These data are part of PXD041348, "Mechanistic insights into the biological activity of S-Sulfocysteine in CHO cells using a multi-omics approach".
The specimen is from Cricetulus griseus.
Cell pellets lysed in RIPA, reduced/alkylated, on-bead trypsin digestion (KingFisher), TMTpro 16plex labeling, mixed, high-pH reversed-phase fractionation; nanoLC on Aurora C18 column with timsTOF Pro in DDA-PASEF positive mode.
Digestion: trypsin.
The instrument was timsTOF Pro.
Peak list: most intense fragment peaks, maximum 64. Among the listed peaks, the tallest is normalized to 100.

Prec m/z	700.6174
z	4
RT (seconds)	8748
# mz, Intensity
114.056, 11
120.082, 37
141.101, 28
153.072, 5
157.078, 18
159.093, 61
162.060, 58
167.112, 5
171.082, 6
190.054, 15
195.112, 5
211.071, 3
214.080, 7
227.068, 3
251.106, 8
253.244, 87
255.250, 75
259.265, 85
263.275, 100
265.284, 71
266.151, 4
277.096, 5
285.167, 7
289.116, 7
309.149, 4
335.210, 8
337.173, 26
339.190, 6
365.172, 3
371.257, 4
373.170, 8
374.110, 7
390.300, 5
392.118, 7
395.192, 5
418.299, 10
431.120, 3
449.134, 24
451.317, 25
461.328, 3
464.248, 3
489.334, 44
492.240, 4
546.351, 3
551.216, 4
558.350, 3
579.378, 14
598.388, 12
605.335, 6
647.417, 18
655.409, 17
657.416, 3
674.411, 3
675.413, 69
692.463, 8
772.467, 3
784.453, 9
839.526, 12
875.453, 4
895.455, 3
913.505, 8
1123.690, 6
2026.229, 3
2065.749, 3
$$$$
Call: [TMTpro]-IAWPPPAELGSSGSTMEEGFK[TMTpro]
P(correct): 90%
Alternative assignments: -
Mods: a TMTpro tag on the N-terminus and a TMTpro tag on K21
Theoretical neutral mass: 2798.4446 Da
Cleavages seen: 9 of 20
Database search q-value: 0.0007
Protein: LIM domain and actin binding 1 (Lima1, G3HX69)
Position in protein: 530-550
Species: Cricetulus griseus
Annotated peaks:
y1: 451.317
y2: 598.388
y3: 655.409
y4: 784.453
y5: 913.505
b1: 418.299
b2: 489.334
b3: 675.413
b4: 772.467
a1: 390.300
a3: 647.417
int(PPA): 266.151
int(GSSG): 289.116
int(PPAE): 395.192
imm. F: 120.082
imm. W: 159.093